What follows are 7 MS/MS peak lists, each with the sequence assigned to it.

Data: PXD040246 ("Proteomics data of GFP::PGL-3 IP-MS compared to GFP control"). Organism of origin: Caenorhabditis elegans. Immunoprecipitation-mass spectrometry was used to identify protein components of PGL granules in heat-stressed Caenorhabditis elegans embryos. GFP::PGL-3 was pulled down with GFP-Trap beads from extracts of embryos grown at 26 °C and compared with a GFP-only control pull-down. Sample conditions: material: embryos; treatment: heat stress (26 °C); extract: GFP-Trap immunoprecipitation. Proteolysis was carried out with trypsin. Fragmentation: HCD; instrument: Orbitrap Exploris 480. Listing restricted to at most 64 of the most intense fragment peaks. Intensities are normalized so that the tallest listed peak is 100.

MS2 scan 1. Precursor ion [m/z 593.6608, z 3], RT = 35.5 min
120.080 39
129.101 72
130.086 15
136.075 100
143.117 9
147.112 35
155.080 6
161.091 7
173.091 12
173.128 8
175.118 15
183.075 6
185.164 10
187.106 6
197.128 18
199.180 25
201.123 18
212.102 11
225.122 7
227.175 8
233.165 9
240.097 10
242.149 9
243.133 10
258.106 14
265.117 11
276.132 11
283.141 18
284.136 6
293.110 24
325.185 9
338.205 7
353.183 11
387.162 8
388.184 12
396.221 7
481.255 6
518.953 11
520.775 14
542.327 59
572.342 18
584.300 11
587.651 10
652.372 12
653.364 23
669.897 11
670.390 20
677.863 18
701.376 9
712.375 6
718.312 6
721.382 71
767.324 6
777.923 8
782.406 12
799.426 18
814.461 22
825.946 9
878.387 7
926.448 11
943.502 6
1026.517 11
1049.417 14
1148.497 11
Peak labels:
| m/z | ion |
|---|---|
| 129.10 | y1-H2O |
| 130.09 | y1-NH3 |
| 147.11 | y1 |
| 197.13 | a2 |
| 225.12 | b2 |
| 338.21 | b3 |
| 481.26 | y12+++ |
| 518.95 | y13+++ |
| 587.65 | p-H2O+++ |
| 677.86 | y11++ |
| 712.38 | y12-H2O++ |
| 721.38 | y12++ |
| 777.92 | y13++ |
| 825.95 | y14-NH3++ |
| 1026.52 | y8 |
Top hit: [Gln->pyro-Glu]-QLISSLKHEENELKK, 0.90
Cleavages seen: 5 of 14 | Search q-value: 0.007

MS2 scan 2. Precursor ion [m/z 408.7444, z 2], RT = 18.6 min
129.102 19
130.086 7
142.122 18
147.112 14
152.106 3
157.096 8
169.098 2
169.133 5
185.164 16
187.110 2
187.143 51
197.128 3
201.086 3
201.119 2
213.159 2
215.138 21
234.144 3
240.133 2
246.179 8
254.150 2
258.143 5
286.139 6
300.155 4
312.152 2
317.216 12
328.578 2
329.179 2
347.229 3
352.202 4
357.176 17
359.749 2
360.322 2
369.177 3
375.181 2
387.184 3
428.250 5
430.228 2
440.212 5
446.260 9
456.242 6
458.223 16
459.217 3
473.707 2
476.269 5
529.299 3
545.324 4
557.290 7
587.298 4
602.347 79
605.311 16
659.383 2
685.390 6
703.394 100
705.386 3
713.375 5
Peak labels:
| m/z | ion |
|---|---|
| 129.10 | y1-H2O |
| 130.09 | y1-NH3 |
| 147.11 | y1 |
| 157.10 | int. GV |
| 187.14 | a2 |
| 197.13 | b2-H2O |
| 201.09 | int. EA |
| 215.14 | b2 |
| 240.13 | int. TGV-H2O |
| 246.18 | y2 |
| 254.15 | b3-H2O |
| 258.14 | int. TGV |
| 286.14 | int. GVE |
| 300.16 | int. VEA |
| 317.22 | y3 |
| 352.20 | y7++ |
| 357.18 | int. GVEA |
| 387.18 | int. TGVE |
| 428.25 | y4-H2O |
| 446.26 | y4 |
| 545.32 | y5 |
| 602.35 | y6 |
| 685.39 | y7-H2O |
| 703.39 | y7 |
Top hit: ITGVEAVK, 0.99
Cleavages seen: 7 of 7 | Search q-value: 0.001

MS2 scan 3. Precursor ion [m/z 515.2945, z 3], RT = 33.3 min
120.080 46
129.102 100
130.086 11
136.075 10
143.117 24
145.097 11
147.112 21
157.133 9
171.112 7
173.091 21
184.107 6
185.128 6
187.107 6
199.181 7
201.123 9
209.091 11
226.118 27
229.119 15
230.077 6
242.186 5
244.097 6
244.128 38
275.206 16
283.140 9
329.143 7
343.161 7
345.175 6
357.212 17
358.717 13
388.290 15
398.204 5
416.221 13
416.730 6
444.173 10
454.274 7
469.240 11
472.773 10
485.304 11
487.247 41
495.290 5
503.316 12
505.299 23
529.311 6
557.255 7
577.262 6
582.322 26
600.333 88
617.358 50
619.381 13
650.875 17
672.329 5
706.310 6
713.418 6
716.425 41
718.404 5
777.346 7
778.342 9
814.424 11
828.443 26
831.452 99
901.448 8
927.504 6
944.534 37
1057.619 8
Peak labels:
| m/z | ion |
|---|---|
| 129.10 | y1-H2O |
| 130.09 | y1-NH3 |
| 147.11 | y1 |
| 157.13 | int. AL-CO |
| 173.09 | b3++ |
| 185.13 | int. AL |
| 201.12 | int. LD-CO |
| 226.12 | b2-H2O |
| 229.12 | int. LD |
| 230.08 | int. ND |
| 242.19 | int. LK |
| 244.13 | b2 |
| 275.21 | y2 |
| 329.14 | int. DVN |
| 343.16 | int. NDL |
| 345.18 | b3 |
| 357.21 | b7++ |
| 358.72 | y6++ |
| 388.29 | y3 |
| 398.20 | b4-H2O |
| 444.17 | int. DVND |
| 469.24 | b5-H2O |
| 472.77 | y8++ |
| 485.30 | y4-H2O |
| 487.25 | b5 |
| 503.32 | y4 |
| 529.31 | y9++ |
| 582.32 | b6-H2O |
| 600.33 | b6 |
| 617.36 | y5 |
| 650.88 | y12++ |
| 713.42 | b7 |
| 716.43 | y6 |
| 814.42 | y7-NH3 |
| 828.44 | b8 |
| 831.45 | y7 |
| 927.50 | b9 |
| 944.53 | y8 |
| 1057.62 | y9 |
Top hit: DKTAALLDVNDLKK, 0.99
Cleavages seen: 11 of 13 | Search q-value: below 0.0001

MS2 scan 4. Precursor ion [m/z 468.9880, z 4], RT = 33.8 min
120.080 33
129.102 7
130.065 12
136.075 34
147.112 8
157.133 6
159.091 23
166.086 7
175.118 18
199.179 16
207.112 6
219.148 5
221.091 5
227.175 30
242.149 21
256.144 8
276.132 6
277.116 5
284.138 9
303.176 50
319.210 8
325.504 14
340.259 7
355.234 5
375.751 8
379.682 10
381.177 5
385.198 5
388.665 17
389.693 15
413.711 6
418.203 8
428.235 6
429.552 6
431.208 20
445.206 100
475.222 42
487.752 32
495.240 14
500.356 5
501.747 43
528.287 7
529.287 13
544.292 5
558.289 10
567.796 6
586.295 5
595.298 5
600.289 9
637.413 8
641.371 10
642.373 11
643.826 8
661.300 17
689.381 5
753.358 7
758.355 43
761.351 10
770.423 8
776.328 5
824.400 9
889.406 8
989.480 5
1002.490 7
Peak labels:
| m/z | ion |
|---|---|
| 159.09 | imm(W) |
| 175.12 | y1 |
| 199.18 | int. II-CO |
| 227.18 | int. II |
| 242.15 | int. QI |
| 284.14 | b5++ |
| 303.18 | y2 |
| 355.23 | int. QII |
| 379.68 | y6++ |
| 381.18 | b7++ |
| 418.20 | y3 |
| 445.21 | b8++ |
| 475.22 | y4 |
| 501.75 | b9++ |
| 558.29 | b10++ |
| 661.30 | y5 |
| 758.36 | y6 |
| 761.35 | b7 |
| 889.41 | b8 |
| 1002.49 | b9 |
Top hit: IGVC[Carbamidomethyl]HGHQIIPWGDQR, 0.99
Cleavages seen: 10 of 15 | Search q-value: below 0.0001

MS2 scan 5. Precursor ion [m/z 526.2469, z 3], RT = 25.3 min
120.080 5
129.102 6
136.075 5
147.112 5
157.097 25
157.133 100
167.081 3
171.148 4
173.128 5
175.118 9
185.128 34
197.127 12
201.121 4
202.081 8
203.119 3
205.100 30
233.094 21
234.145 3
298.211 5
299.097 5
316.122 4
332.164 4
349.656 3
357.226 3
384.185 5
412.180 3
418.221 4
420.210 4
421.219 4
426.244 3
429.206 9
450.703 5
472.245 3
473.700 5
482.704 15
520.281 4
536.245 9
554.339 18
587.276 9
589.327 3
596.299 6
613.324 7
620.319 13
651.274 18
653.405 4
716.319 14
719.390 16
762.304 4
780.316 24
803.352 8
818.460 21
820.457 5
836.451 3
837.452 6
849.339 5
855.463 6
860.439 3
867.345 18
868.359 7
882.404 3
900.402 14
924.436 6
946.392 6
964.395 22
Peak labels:
| m/z | ion |
|---|---|
| 157.13 | a2 |
| 173.13 | int. LS-CO |
| 175.12 | y1 |
| 185.13 | b2 |
| 201.12 | int. LS |
| 202.08 | int. SN |
| 298.21 | b3 |
| 316.12 | int. SNN |
| 421.22 | y3 |
| 429.21 | int. LSNN |
| 450.70 | y8-CH4SO++ |
| 473.70 | y8-H2O++ |
| 482.70 | y8++ |
| 536.25 | y4 |
| 587.28 | y5-CH4SO |
| 596.30 | b6-NH3 |
| 613.32 | b6 |
| 651.27 | y5 |
| 716.32 | y6-CH4SO |
| 762.30 | y6-H2O |
| 780.32 | y6 |
| 803.35 | y7-CH4SO |
| 849.34 | y7-H2O |
| 867.35 | y7 |
| 900.40 | y8-CH4SO |
| 946.39 | y8-H2O |
| 964.40 | y8 |
Top hit: AILSNNPSEDDM[Oxidation]VR, 0.99
Cleavages seen: 9 of 13 | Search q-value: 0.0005

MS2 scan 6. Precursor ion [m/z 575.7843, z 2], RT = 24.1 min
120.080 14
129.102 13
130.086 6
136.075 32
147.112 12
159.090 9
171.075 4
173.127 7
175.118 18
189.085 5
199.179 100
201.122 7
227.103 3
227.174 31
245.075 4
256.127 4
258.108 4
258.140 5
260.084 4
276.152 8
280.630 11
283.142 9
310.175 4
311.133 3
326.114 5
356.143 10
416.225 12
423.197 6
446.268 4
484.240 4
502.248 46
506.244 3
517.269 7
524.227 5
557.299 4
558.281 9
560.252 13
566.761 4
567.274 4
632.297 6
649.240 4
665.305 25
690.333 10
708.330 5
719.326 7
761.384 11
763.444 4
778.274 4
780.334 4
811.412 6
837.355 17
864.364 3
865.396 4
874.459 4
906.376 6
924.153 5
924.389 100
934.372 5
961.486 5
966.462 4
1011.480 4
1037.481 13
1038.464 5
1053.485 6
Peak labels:
| m/z | ion |
|---|---|
| 129.10 | y1-H2O |
| 130.09 | y1-NH3 |
| 136.08 | imm(Y) |
| 147.11 | y1 |
| 173.13 | int. LS-CO |
| 199.18 | a2 |
| 201.12 | int. LS |
| 227.10 | int. PE |
| 227.17 | b2 |
| 258.14 | y2-H2O |
| 260.08 | int. SGD |
| 276.15 | y2 |
| 356.14 | int. PEE |
| 484.24 | y4-H2O |
| 502.25 | y4 |
| 567.27 | p-NH3++ |
| 665.31 | y5 |
| 780.33 | y6 |
| 837.36 | y7 |
| 906.38 | y8-H2O |
| 924.39 | y8 |
| 1037.48 | y9 |
Top hit: LLSGDYPEEK, 0.99
Cleavages seen: 8 of 9 | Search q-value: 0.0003

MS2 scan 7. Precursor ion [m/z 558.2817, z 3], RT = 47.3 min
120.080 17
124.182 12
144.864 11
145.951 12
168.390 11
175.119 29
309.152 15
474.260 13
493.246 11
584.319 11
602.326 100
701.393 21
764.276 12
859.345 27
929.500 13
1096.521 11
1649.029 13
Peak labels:
| m/z | ion |
|---|---|
| 175.12 | y1 |
| 474.26 | y4 |
| 584.32 | y6-H2O |
| 602.33 | y6 |
| 701.39 | y7 |
| 859.35 | b7 |
| 929.50 | y9 |
Top hit: VQENC[Carbamidomethyl]IDLVGAIADR, 0.90
Cleavages seen: 6 of 14 | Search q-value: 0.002